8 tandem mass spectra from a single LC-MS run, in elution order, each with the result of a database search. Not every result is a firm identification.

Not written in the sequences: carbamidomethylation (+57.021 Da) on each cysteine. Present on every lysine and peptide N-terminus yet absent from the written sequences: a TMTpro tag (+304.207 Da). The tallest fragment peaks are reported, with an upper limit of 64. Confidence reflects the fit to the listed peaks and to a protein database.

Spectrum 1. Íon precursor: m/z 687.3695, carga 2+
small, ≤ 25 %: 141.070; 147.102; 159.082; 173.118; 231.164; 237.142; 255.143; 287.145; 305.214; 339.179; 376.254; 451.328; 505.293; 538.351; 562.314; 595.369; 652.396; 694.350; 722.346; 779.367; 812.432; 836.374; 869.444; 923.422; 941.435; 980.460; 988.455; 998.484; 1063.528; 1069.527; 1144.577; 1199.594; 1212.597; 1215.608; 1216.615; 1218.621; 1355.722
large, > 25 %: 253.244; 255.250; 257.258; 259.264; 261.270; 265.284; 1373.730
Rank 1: AEGCGGSK, probability 0.90
Cleavages seen: 7 of 7
Protein's organism: Cricetulus griseus
What each peak is: {"intact tag": 305.21, "b1": 376.25, "b2": 505.29, "y2": 538.35, "b3": 562.31, "y3": 595.37, "y4": 652.40, "a4": 694.35, "b4": 722.35, "b5": 779.37, "y5": 812.43, "b6": 836.37, "y6": 869.44, "b7": 923.42, "y7": 998.48, "parent": 1373.73}

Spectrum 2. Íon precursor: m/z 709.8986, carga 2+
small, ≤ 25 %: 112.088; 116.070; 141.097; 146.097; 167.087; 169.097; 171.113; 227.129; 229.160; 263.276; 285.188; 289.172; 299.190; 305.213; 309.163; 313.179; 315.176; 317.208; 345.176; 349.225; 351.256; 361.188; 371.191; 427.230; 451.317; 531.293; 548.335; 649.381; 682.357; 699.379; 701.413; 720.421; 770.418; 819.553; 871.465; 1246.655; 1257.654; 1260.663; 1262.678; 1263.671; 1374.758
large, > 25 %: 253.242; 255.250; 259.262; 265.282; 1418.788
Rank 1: GSVTAPASPTAR, probability 0.90
Cleavages seen: 4 of 11
What each peak is: {"imm. R-NH3": 112.09, "intact tag": 305.21, "y4-NH3": 427.23, "y5": 531.29, "b3": 548.34, "b4": 649.38, "y7-NH3": 682.36, "y7": 699.38, "b5": 720.42, "y8": 770.42, "y9": 871.47, "parent": 1418.79}

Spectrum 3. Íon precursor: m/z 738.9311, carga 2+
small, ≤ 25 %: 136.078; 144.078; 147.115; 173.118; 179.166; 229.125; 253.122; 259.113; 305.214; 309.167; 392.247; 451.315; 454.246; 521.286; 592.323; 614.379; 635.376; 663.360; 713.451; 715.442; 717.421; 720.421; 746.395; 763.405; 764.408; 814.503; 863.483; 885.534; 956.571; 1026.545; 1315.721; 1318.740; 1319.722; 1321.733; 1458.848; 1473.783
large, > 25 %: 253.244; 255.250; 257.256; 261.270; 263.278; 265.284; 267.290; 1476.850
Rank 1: SEAATVYK, probability 0.90
Cleavages seen: 7 of 7
Protein's organism: Cricetulus griseus
What each peak is: {"imm. Y": 136.08, "intact tag": 305.21, "b1": 392.25, "y1": 451.32, "b2": 521.29, "b3": 592.32, "y2": 614.38, "b4": 663.36, "y3": 713.45, "b5-H2O": 746.40, "b5": 764.41, "y4": 814.50, "b6": 863.48, "y5": 885.53, "y6": 956.57, "b7": 1026.55, "parent": 1476.85}

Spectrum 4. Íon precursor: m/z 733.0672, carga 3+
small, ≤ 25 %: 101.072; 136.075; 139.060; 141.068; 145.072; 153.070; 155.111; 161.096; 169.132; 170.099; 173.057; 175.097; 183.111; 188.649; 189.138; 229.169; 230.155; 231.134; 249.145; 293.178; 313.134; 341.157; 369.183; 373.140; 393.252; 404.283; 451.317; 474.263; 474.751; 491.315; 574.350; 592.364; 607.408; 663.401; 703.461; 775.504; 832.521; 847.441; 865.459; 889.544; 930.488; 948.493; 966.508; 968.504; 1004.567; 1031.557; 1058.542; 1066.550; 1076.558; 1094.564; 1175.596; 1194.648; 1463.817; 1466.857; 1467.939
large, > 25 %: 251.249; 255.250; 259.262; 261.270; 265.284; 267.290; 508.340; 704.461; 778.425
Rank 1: VSTADSTQVDGGAPVGK, probability 0.99
Cleavages seen: 16 of 16
Protein's organism: Cricetulus griseus
What each peak is: {"imm. Q": 101.07, "b1": 404.28, "y1": 451.32, "b2": 491.32, "y2": 508.34, "b3-H2O": 574.35, "b3": 592.36, "y3": 607.41, "b4": 663.40, "y4": 704.46, "y5": 775.50, "b5": 778.43, "y6": 832.52, "b6-H2O": 847.44, "b6": 865.46, "y7": 889.54, "b7-H2O": 948.49, "b7": 966.51, "y8": 1004.57, "b8-H2O": 1076.56, "b8": 1094.56}

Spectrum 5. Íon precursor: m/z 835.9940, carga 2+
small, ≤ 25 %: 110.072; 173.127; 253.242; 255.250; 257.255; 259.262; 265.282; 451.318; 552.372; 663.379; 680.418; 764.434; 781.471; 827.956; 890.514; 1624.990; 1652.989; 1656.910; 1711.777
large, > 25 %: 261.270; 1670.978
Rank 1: TEELITQTK, probability 0.90
Cleavages seen: 4 of 8
What each peak is: {"y1": 451.32, "y2": 552.37, "y3": 680.42, "y4-NH3": 764.43, "y4": 781.47, "b5": 890.51, "parent": 1670.98}

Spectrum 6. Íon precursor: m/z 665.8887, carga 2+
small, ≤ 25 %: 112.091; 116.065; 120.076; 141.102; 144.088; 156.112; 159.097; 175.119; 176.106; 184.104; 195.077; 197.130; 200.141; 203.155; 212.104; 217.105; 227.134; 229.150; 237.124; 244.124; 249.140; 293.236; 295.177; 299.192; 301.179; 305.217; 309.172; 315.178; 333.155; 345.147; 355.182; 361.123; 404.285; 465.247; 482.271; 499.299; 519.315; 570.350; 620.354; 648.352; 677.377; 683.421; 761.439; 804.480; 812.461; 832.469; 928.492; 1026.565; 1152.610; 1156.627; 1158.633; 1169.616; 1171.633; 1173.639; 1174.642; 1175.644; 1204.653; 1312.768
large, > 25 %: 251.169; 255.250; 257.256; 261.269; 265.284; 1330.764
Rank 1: VDEIAPNIR, probability 0.90
Cleavages seen: 6 of 8
What each peak is: {"y1": 175.12, "intact tag": 305.22, "b1": 404.29, "y4-NH3": 482.27, "y4": 499.30, "b2": 519.32, "a3": 620.35, "b3": 648.35, "y6": 683.42, "b4": 761.44, "a5": 804.48, "y7": 812.46, "b5": 832.47, "parent": 1330.76}

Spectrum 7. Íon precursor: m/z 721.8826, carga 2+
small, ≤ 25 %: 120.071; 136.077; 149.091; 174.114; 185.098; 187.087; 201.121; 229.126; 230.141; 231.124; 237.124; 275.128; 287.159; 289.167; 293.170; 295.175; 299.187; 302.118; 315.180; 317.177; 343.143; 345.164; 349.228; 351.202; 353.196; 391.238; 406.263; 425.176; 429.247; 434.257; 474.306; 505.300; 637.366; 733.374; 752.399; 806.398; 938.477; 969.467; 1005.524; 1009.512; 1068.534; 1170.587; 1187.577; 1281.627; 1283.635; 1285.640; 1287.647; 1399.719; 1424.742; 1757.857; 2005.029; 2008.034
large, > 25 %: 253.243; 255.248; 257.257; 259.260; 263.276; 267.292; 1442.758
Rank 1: EAWDYVTVR, probability 0.90
Cleavages seen: 6 of 8
Protein's organism: Cricetulus griseus
What each peak is: {"imm. Y": 136.08, "a1": 406.26, "b1": 434.26, "y4": 474.31, "b2": 505.30, "y5": 637.37, "y6": 752.40, "b4": 806.40, "y7": 938.48, "b5": 969.47, "y8": 1009.51, "b6": 1068.53, "parent": 1442.76}

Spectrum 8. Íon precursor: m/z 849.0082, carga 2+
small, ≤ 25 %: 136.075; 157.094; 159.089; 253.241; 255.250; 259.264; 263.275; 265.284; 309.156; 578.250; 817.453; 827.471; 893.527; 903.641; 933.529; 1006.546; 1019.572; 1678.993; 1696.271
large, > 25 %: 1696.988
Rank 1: VGTLEEELAK, probability 0.60; none of these, probability 0.40
What each peak is: {"y5": 893.53, "b6": 933.53, "parent": 1696.99}

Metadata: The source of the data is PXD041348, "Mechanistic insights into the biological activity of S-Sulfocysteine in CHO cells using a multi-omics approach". The analysed material came from Cricetulus griseus. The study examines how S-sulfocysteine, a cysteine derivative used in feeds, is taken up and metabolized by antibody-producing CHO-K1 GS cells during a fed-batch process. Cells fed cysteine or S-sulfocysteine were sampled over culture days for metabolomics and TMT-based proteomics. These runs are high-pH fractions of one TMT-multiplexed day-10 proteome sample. Sample conditions: run type: fraction series; strain: CHO-K1 GS; material: cells; extract: tryptic peptides, high pH reversed-phase fraction; fraction: fraction 2. Proteins were cut into peptides with trypsin. The mass spectrometer used for acquisition was timsTOF Pro.